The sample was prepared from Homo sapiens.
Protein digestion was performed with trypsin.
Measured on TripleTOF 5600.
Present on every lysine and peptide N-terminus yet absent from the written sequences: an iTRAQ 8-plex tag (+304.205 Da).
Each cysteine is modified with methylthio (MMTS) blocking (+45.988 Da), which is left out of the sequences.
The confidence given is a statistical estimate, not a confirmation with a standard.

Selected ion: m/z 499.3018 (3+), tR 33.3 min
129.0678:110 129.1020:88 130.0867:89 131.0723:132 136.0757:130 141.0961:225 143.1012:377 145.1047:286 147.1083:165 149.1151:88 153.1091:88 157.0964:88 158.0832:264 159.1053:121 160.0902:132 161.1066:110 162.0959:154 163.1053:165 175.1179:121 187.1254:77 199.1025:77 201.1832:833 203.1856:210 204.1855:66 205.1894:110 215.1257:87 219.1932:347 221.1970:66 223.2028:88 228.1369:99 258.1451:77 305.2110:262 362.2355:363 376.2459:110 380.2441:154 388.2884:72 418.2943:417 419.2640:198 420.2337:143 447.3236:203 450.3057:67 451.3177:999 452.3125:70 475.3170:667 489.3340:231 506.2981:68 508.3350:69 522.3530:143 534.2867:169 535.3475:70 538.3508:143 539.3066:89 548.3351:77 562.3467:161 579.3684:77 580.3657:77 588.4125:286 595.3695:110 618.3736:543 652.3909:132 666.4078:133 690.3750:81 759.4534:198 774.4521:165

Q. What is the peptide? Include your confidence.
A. GLLNGASQK
Confidence: 0.90
Also possible: none

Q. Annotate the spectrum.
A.
451.3177 y1
579.3684 y2
666.4078 y3
362.2355 b1
475.3170 b2
588.4125 b3
759.4534 b5
562.3467 y2-17
447.3236 a2
305.2110 cleaved tag

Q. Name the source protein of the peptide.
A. Splicing factor 3B subunit 3 (SF3B3, Q15393), residues 1080 to 1088.